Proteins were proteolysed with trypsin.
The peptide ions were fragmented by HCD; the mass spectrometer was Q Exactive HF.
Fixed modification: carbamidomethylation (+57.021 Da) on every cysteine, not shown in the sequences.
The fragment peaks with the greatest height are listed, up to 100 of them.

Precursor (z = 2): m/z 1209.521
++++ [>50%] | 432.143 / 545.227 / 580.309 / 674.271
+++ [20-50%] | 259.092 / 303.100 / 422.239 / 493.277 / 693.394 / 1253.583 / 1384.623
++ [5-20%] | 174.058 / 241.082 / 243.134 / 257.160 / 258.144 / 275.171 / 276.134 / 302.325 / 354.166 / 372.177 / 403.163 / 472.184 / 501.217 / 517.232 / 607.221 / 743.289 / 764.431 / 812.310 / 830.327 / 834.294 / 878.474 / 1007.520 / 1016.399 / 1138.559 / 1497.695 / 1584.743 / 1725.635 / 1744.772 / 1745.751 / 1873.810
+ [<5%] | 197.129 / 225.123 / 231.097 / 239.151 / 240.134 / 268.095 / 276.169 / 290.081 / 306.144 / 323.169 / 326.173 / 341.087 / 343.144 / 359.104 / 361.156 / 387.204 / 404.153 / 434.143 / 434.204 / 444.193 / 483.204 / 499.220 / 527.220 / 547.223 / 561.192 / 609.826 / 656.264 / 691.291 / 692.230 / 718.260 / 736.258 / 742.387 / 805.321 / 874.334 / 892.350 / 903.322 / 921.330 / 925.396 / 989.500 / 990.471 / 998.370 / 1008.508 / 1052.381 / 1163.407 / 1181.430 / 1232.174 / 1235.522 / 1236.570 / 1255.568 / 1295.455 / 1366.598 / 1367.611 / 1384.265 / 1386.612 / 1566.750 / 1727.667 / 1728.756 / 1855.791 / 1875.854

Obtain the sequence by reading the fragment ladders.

The precursor's neutral mass is 2417.027 Da, given m/z 1209.521 and charge 2+.

y-ion ladder, read starting at the C-terminus, from H2O plus a proton (19.018):
y2 275.171: +256.153 = a gap, perhaps K + Q
y3 422.239: +147.068 = F
y4 493.277: +71.038 = A
y5 580.309: +87.032 = S
y6 693.394: +113.085 = L/I
y7 764.431: +71.037 = A
y8 878.474: +114.043 = N
y9 1007.520: +129.046 = E
y10 1138.559: +131.039 = M
y11 1253.583: +115.024 = D
y12 1384.623: +131.040 = M
y13 1497.695: +113.072 = L/I
y14 1584.743: +87.048 = S
y15 1744.772: +160.029 = C(+57.02)
y16 1873.810: +129.038 = E
What remains between the final y ion and the whole peptide (MH+)? 544.22 = a stretch that the mass alone does not identify

b series, N-terminal residue first, counted from a proton (1.007):
b1 174.058: +173.051 = M with the terminal +42.01
b2 303.100: +129.042 = E
b3 432.143: +129.043 = E
b4 545.227: +113.084 = L/I
b5 674.271: +129.044 = E
b6 834.294: +160.023 = C(+57.02)
b7 921.330: +87.036 = S
b 1725.635: +804.305 = a stretch that the mass alone does not identify

What the steps support is [Acetyl]-MEELECSLMDMENALSAF[256.153 Da]; they leave the rest open. Leu and Ile weigh the same, so both are written L.

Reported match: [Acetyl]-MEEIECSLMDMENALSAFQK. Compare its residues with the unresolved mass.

Gap 256.153 -> QK (256.154)
Whole peptide: calculated 2417.026 Da, measured 2417.027.

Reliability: 99%
Fragment annotation:
174.058 → b1
225.123 → int. EI-H2O
231.097 → int. EE-CO
241.082 → int. EE-H2O
243.134 → int. EI
257.160 → y2-H2O
258.144 → y2-NH3
259.092 → int. EE
275.171 → y2
276.134 → int. FQ
290.081 → int. EC
303.100 → b2
306.144 → int. SAF
343.144 → int. CSL-H2O
354.166 → int. EEI-H2O
361.156 → int. CSL
372.177 → int. EEI
403.163 → int. IEC
404.153 → a3
422.239 → y3
432.143 → b3
434.204 → int. SAFQ
493.277 → y4
501.217 → int. EEIE
517.232 → a4
527.220 → b4-H2O
545.227 → b4
580.309 → y5
656.264 → b5-H2O
674.271 → b5
693.394 → y6
764.431 → y7
834.294 → b6
878.474 → y8
903.322 → b7-H2O
921.330 → b7
989.500 → y9-H2O
1007.520 → y9
1016.399 → b8-H2O
1138.559 → y10
1253.583 → y11
1366.598 → y12-H2O
1367.611 → y12-NH3
1384.623 → y12
1497.695 → y13
1584.743 → y14
1725.635 → b14
1744.772 → y15
1855.791 → y16-H2O
1873.810 → y16